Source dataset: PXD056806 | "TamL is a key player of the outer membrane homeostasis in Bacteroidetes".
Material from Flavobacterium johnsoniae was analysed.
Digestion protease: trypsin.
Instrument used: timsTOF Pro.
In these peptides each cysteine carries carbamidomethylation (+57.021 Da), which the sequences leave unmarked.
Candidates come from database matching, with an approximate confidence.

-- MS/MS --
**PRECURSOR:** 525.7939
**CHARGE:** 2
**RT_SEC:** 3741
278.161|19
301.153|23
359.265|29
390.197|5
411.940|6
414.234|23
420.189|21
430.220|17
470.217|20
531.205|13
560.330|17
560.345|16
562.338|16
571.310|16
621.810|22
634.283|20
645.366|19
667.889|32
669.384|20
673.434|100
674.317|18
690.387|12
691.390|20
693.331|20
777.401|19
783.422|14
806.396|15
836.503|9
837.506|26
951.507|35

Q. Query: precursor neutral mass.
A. The value is 1049.573 Da, the product of (m/z − 1.00728) and 2.

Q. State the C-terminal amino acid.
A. K, lysine.

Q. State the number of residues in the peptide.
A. 9 residues in total.

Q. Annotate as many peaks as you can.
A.
359.265 → y(3) +VLK
560.345 → y(5) +SN
673.434 → y(6) +L
836.503 → y(7) +Y
951.507 → y(8) +D
674.317 → b(6)-H2O
301.153 → int SNV

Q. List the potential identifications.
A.
1) VDYLSNVLK - 99%

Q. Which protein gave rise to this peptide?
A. ribonucleoside-diphosphate reductase (Fjoh_4066, A5FCJ5), residues 130 to 138.

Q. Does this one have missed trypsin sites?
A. None.

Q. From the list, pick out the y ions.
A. y3, y5, y6, y7 and y8.

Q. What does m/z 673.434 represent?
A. The ion observed at m/z 673.434 is y(6). It represents the last 6 residues (LSNVLK), charge 1+.